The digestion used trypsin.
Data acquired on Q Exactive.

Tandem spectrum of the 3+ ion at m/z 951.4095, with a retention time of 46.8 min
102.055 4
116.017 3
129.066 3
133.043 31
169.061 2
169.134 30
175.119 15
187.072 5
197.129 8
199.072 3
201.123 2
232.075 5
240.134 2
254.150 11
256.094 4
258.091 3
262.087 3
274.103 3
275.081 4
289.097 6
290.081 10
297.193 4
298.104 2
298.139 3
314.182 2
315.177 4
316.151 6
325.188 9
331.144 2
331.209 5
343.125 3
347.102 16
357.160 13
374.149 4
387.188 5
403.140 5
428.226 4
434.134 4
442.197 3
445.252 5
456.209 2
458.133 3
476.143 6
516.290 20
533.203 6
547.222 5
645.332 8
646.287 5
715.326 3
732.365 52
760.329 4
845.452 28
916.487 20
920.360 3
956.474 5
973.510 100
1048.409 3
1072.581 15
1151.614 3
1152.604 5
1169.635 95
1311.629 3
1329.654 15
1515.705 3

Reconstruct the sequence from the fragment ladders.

The precursor, m/z 951.4095 with charge state 3+, has neutral mass 2851.207 Da.

The y-ion series, read from the C-terminus, with a start of 19.018 (water plus a proton):
y1 175.119: +156.101 = R
y? 331.209: +156.090 = possibly R, or G + V
y? 445.252: +114.043 = N
y? 516.290: +71.038 = A
y? 645.332: +129.042 = E
y? 732.365: +87.033 = S
y? 845.452: +113.087 = L/I
y? 916.487: +71.035 = A
y? 973.510: +57.023 = G
y? 1072.581: +99.071 = V
y? 1169.635: +97.054 = P
y? 1329.654: +160.019 = C(+57.02)
y? 1515.705: +186.051 = possibly A + D, or E + G
Gap from the last y ion to MH+: 1336.51 = a stretch that the mass alone does not identify

b ions: N-terminus first, starting mass one proton (1.007):
b2 201.123: +200.116 = possibly L/I + S, or T + V
b3 316.151: +115.028 = D
b4 387.188: +71.037 = A
b5 547.222: +160.034 = C(+57.02)
b6 646.287: +99.065 = V
b7 760.329: +114.042 = N
b8 920.360: +160.031 = C(+57.02)
b? 1048.409: +128.049 = possibly Q, or A + G

Joining the ladders at b 1048.409 and y 1515.705: 289.11 = a stretch that the mass alone does not identify

Partial sequence: (200.116 Da)DAC(cam)VNC(cam)(128.049 Da)(289.11 Da)(186.051 Da)C(cam)PVGALSEAN(156.090 Da)R. Any L could be I.

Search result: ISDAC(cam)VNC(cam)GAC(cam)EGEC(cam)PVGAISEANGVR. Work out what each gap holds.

- IS: calculated 200.116, observed 200.116
- GA: calculated 128.059, observed 128.049
- C(cam)E: calculated 289.073, observed 289.11
- GE: calculated 186.064, observed 186.051
- GV: calculated 156.090, observed 156.090
Calculated mass 2851.199 Da; observed 2851.207 Da.

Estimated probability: 0.99
Fragment assignments: imm E 102.055 | internal-GA 129.066 | imm C(cam) 133.043 | internal-PV-CO 169.134 | y1 175.119 | internal-DA 187.072 | internal-PV 197.129 | b2 201.123 | internal-AC(cam) 232.075 | internal-PVG 254.150 | internal-SDA-H2O 256.094 | internal-C(cam)P 258.091 | internal-C(cam)E-CO 262.087 | internal-SDA 274.103 | internal-NC(cam) 275.081 | internal-C(cam)GA 289.097 | internal-C(cam)E 290.081 | b3-H2O 298.139 | y3-NH3 314.182 | b3 316.151 | internal-PVGA 325.188 | internal-AC(cam)V 331.144 | y3 331.209 | internal-DAC(cam) 347.102 | internal-C(cam)PV 357.160 | internal-C(cam)VN 374.149 | b4 387.188 | internal-NC(cam)GA 403.140 | y4-NH3 428.226 | internal-SDAC(cam) 434.134 | y4 445.252 | internal-C(cam)EGE 476.143 | y5 516.290 | b5 547.222 | y6 645.332 | b6 646.287 | y7 732.365 | b7 760.329 | y8 845.452 | y9 916.487 | b8 920.360 | y10-NH3 956.474 | y10 973.510 | b10 1048.409 | y11 1072.581 | y12-H2O 1151.614 | y12-NH3 1152.604 | y12 1169.635 | y13 1329.654 | y15 1515.705